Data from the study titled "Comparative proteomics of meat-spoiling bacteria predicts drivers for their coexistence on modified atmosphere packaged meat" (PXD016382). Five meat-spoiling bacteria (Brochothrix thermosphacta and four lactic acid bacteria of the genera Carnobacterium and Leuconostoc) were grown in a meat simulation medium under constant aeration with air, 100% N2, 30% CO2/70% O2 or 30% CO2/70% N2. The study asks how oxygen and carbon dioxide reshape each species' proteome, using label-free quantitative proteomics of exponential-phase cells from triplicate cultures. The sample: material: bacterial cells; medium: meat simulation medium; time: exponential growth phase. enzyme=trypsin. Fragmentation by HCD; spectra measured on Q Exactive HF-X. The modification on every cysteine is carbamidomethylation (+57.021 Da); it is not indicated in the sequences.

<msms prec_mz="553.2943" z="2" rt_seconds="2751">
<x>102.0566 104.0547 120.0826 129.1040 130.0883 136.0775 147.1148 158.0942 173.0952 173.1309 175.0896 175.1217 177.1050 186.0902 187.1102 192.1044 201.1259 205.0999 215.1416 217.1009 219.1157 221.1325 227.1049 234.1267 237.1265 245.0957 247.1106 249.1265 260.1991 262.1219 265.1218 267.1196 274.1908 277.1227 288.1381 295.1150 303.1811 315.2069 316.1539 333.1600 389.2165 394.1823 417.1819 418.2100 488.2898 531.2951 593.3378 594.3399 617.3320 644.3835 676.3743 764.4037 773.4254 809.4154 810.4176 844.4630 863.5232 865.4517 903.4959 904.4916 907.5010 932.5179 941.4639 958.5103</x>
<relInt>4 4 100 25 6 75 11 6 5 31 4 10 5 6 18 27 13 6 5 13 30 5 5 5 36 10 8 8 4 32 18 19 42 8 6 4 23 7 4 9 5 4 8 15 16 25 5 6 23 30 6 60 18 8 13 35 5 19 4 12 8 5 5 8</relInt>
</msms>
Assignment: FNAELLDAGR (99%)
Elemental formula: C48H76N14O16
Intensity explained: 33%
From protein: PTS fructose transporter subunit IIC (RAK27_10700, A0AAW9JRK9)
Protein positions: 248-257
Neutral mass: 1104.574 Da
Stretches of unproven order: A8-G9
Ions assigned:
  120.0826 imm(F)
  844.4630 y8
  262.1219 b2
  644.3835 y6
  531.2951 y5
  303.1811 y3
  773.4254 y7
  418.2100 y4
  175.1217 y1
  245.0957 b2-NH3
  333.1600 b3
  958.5103 y9
  158.0942 y1-NH3
  234.1267 a2
  102.0566 imm(E)